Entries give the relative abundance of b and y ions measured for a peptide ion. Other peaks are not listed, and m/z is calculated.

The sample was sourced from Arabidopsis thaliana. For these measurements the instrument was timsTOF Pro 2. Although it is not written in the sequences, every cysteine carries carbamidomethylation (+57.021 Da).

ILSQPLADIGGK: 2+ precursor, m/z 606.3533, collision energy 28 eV
489.267 57 y(5)
539.319 51 b(5)
560.304 58 y(6)
673.388 43 y(7)
770.441 100 y(8)
985.531 25 y(10)
1098.615 39 y(11)

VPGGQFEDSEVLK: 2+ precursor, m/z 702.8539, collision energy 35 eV
311.171 100 b(4)
575.340 61 y(5)
690.367 37 y(6)
715.341 8 b(7)
819.409 54 y(7)
830.368 52 b(8)
966.478 53 y(8)
1046.443 61 b(10)
1145.511 56 b(11)
1208.579 50 y(11)
1305.632 67 y(12)

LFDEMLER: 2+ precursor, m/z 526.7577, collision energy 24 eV
261.160 56 b(2)
376.187 100 b(3)
417.246 75 y(3)
548.286 71 y(4)
677.329 6 y(5)
749.354 82 b(6)
792.356 48 y(6)
939.424 67 y(7)

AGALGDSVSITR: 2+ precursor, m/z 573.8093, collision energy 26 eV
276.167 25 y(2)
313.187 7 b(4)
370.208 25 b(5)
476.283 35 y(4)
485.235 30 b(6)
575.351 27 y(5)
662.383 44 y(6)
777.410 23 y(7)
834.432 100 y(8)
947.516 16 y(9)
1018.553 8 y(10)

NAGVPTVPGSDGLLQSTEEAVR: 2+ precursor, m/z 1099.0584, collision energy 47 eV
342.177 50 b(4)
540.278 49 b(6)
639.346 74 b(7)
736.399 55 b(8)
880.452 100 b(10)
919.448 54 y(8)
1032.532 65 y(9)
1558.771 68 y(15)